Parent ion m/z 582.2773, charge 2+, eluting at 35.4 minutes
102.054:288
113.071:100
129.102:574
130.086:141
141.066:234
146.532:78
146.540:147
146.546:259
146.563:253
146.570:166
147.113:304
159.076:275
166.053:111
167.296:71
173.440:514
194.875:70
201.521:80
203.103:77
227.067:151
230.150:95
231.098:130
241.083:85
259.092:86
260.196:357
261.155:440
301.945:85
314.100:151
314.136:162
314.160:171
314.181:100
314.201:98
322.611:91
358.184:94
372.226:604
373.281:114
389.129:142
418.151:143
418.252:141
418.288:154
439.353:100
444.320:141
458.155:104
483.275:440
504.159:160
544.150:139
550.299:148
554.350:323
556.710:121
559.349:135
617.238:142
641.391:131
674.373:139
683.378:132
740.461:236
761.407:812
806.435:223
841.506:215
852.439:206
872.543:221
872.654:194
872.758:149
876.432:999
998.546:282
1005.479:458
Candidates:
- GTEDSDDALLK (secure, 99%)
Chemical formula: C47H78N12O22 | Error: +4.0 ppm | Explained intensity: 37% | Backbone bonds with an ion: 9 of 10 | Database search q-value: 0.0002 | Neutral mass: 1162.540 Da | Residues the ladder does not order: G1-T2
Ion assignments:
102.054:288 immonium E
113.071:100 unknown
129.102:574 y1-H2O+
130.086:141 y1-NH3+
141.066:234 b2-H2O+
146.532:78 unknown
146.540:147 unknown
146.546:259 unknown
146.563:253 unknown
146.570:166 unknown
147.113:304 y1+
159.076:275 b2+
166.053:111 unknown
167.296:71 unknown
173.440:514 unknown
194.875:70 unknown
201.521:80 unknown
203.103:77 unknown
227.067:151 unknown
230.150:95 unknown
231.098:130 unknown
241.083:85 unknown
259.092:86 unknown
260.196:357 y2+
261.155:440 unknown
301.945:85 unknown
314.100:151 unknown
314.136:162 unknown
314.160:171 unknown
314.181:100 unknown
314.201:98 unknown
322.611:91 unknown
358.184:94 unknown
372.226:604 unknown
373.281:114 y3+
389.129:142 internal-SDDA
418.151:143 unknown
418.252:141 unknown
418.288:154 unknown
439.353:100 unknown
444.320:141 y4+
458.155:104 unknown
483.275:440 unknown
504.159:160 unknown
544.150:139 unknown
550.299:148 unknown
554.350:323 unknown
556.710:121 unknown
559.349:135 y5+
617.238:142 unknown
641.391:131 unknown
674.373:139 y6+
683.378:132 unknown
740.461:236 unknown
761.407:812 y7+
806.435:223 unknown
841.506:215 unknown
852.439:206 unknown
872.543:221 unknown
872.654:194 unknown
872.758:149 unknown
876.432:999 y8+
998.546:282 unknown
1005.479:458 y9+

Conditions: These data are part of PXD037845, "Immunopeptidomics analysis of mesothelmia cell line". Derived from Homo sapiens. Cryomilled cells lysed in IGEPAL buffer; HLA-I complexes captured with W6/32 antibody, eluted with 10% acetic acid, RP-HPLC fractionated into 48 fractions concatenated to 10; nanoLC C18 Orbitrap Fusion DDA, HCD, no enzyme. There was no protease digestion in this experiment. Analysis was carried out on Orbitrap Fusion.